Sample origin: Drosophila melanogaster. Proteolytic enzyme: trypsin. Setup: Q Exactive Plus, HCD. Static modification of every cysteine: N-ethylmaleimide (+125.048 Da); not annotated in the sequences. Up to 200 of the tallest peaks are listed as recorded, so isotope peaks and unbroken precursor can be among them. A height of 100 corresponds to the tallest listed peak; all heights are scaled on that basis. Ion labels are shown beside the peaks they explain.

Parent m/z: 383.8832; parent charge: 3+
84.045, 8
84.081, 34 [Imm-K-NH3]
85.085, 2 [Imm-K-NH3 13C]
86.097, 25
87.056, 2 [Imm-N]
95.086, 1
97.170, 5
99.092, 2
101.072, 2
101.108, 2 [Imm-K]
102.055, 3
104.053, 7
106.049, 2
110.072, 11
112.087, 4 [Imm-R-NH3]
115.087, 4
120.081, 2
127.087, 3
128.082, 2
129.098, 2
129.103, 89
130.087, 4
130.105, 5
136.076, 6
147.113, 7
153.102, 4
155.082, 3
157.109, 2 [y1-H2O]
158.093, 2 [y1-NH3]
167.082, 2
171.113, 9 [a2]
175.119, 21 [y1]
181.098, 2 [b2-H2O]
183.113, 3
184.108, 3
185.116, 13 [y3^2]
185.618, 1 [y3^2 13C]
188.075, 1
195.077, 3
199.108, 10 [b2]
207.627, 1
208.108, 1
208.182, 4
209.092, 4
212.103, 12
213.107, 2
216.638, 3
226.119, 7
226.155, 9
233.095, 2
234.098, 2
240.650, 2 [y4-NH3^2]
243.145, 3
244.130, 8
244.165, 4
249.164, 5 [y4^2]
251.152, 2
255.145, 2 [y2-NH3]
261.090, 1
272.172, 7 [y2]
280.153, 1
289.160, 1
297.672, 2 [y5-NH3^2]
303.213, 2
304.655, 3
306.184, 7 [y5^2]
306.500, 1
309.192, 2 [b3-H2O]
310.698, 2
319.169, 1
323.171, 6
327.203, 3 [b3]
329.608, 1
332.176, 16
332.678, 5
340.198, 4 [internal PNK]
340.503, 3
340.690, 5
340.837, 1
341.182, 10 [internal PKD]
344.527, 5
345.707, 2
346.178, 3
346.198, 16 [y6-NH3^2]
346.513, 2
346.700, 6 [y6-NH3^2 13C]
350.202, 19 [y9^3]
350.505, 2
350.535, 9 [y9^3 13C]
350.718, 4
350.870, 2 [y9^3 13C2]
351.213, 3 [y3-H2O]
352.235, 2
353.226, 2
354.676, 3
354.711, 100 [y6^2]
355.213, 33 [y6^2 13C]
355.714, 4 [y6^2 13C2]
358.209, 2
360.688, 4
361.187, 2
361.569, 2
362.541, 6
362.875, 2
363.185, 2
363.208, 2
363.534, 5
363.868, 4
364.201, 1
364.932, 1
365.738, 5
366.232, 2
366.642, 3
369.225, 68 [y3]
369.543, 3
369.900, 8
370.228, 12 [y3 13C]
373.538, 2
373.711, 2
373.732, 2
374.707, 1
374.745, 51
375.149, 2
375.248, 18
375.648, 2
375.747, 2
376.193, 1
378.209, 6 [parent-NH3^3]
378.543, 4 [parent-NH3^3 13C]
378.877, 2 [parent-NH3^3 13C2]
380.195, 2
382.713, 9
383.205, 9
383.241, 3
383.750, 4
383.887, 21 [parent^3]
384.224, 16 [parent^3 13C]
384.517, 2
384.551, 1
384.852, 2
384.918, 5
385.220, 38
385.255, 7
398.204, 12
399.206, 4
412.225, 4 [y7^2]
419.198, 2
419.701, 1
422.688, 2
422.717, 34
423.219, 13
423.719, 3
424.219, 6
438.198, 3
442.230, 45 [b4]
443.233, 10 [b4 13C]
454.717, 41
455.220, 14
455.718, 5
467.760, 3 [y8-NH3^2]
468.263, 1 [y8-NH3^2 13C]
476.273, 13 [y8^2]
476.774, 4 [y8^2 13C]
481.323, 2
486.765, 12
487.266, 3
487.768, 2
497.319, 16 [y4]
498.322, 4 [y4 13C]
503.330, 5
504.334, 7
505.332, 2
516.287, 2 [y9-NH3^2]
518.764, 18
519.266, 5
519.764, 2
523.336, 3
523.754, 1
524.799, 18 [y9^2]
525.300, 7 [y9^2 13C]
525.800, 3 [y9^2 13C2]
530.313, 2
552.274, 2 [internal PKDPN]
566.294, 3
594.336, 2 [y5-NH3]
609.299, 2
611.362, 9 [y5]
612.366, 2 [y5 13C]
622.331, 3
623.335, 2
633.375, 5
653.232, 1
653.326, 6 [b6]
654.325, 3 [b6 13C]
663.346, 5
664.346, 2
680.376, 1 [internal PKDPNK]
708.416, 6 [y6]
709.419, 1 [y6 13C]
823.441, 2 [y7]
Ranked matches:
* TPKDPNKPPR	99%
Modifications: none
Theoretical neutral mass: 1148.6302 Da
Protein: Kismet, isoform C (kis, B7Z002)
Residues: 1312-1321
Species: Drosophila melanogaster
Measured neutral mass: 1148.628 Da